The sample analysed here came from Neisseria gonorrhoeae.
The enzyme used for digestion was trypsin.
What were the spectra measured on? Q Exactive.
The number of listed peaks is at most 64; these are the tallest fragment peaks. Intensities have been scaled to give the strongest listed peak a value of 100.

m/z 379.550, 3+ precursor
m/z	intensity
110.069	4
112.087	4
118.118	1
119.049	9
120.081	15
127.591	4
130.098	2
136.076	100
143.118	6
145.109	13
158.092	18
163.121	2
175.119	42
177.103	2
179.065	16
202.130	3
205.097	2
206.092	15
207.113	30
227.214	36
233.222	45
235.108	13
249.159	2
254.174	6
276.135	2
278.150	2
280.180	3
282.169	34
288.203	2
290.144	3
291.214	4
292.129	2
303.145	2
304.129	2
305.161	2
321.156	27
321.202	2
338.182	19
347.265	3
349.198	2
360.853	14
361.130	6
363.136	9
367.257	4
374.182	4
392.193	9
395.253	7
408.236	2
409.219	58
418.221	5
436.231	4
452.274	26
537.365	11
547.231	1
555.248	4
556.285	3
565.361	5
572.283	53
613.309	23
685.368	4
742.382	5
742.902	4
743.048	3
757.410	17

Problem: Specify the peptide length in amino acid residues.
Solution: 8 residues.

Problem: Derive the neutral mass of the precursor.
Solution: 1135.628 Da, the result of (m/z minus 1.00728) times 3.

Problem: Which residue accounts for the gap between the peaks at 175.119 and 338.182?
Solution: It works out to 163.063, which fits tyrosine (Y) (residue mass 163.063).

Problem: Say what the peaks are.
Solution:
y1 +R	175.119
y2 +Y	338.182
y3 +A	409.219
y4 +Y	572.283
y5 +I	685.368
y6 +G	742.382
b1 +(itraq4)-H	282.169
b2 +I	395.253
b3 +G	452.274
b4 +I	565.361
y1-17	158.092
y2-17	321.156
y3-17	392.193
a1	254.174
a2	367.257
a4	537.365
int. YA-28	207.113
int. YA	235.108
imm. H	110.069
imm. R-17	112.087
imm. Y	136.076
intact tag	145.109

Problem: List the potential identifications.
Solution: (itraq4)-HIGIYAYR
Est. probability: 99%